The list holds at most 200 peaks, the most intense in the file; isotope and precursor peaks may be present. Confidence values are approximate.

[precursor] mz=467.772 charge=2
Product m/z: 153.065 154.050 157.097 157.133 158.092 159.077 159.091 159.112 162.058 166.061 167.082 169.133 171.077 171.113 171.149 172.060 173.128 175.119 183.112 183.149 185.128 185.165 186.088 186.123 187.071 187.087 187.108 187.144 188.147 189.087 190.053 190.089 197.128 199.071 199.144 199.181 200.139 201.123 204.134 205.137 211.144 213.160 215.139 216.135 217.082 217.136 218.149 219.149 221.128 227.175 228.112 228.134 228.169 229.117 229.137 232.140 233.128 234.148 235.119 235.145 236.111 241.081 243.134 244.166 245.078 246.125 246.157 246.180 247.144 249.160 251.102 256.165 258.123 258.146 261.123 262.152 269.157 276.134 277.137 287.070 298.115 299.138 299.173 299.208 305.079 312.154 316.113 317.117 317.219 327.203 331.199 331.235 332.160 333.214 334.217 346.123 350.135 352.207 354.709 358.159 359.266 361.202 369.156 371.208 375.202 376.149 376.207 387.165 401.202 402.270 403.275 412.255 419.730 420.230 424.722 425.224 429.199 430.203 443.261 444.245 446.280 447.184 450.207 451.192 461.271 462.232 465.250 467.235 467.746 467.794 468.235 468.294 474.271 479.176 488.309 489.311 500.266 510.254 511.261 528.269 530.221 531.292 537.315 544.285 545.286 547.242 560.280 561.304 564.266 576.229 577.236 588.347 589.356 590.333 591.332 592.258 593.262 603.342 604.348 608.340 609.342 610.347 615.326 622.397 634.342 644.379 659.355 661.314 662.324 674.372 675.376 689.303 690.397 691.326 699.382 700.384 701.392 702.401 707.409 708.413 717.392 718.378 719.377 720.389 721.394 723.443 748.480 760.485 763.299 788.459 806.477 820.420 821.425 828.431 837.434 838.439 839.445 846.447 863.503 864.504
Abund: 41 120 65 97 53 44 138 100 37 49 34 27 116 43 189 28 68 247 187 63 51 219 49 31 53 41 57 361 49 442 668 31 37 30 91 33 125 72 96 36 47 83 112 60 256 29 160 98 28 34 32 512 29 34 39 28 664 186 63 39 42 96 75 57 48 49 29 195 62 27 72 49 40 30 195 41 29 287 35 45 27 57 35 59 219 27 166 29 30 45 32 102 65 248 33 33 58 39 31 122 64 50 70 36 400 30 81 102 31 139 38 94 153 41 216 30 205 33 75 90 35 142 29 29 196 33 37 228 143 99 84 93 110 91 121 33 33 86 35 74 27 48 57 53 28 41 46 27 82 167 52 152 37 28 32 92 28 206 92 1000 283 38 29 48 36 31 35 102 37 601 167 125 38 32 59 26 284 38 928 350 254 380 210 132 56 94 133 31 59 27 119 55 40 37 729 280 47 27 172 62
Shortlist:
  AGVVFQVSK, probability 99%
Elemental formula: C43H71N11O12 | Monoisotopic mass: 933.5284 Da | Explained intensity: 26% | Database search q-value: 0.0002 | Measured neutral mass: 933.529 Da
Assignments: 200.139 -> a3 | 216.135 -> y2-H2O | 228.134 -> b3 | 229.137 -> b3+i | 234.148 -> y2 | 256.165 -> int. GVV | 299.208 -> a4 | 327.203 -> b4 | 333.214 -> y3 | 334.217 -> y3+i | 375.202 -> int. VFQ | 376.207 -> int. VFQ+i | 443.261 -> y4-H2O | 444.245 -> y4-NH3 | 461.271 -> y4 | 462.232 -> int. FQVS | 474.271 -> b5 | 590.333 -> y5-H2O | 608.340 -> y5 | 609.342 -> y5+i | 610.347 -> y5+2i | 701.392 -> b7 | 702.401 -> b7+i | 707.409 -> y6 | 708.413 -> y6+i | 788.459 -> y7-H2O | 806.477 -> y7 | 863.503 -> y8 | 864.504 -> y8+i

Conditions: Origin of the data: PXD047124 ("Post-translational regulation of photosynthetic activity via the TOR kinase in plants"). Source organism: Nicotiana benthamiana. Experimental condition: material: leaf; treatment: biotin labelling; time: 2 h; extract: streptavidin enrichment of biotinylated proteins. The digest was prepared with trypsin. Instrument: Q Exactive; fragmentation: HCD.